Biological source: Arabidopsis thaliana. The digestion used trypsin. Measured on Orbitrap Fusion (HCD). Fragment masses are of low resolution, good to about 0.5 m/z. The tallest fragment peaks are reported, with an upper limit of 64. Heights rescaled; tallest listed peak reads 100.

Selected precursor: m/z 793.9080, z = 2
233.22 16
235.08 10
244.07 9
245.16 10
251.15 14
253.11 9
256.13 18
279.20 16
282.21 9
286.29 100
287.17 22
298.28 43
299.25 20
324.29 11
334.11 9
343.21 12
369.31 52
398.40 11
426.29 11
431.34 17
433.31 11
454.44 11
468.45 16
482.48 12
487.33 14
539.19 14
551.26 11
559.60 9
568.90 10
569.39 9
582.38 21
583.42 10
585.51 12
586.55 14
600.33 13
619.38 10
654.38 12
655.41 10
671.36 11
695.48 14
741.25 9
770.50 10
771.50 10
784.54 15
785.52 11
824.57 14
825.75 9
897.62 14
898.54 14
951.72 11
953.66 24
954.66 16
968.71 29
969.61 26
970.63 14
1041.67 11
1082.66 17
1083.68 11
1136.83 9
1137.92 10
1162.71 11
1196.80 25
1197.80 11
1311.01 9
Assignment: LALALGDENAVSM[Oxidation]PVA, probability 0.99
Modified residues: oxidation on M13
Formula: C68H115N17O24S
Calculated monoisotopic mass: 1585.8022 Da
Neutral mass: 1585.801 Da
Cleavage: one end was not made by the enzyme
Residues whose order the peaks leave open: L1-L3, G6-D7, E8-N9, V11-S12, P14-A16
Fragment annotation: 286.29 y3 | 298.28 b3 | 369.31 b4 | 433.31 y4 | 454.44 a5 | 482.48 b5 | 619.38 y6 | 654.38 b7 | 897.62 b9 | 968.71 b10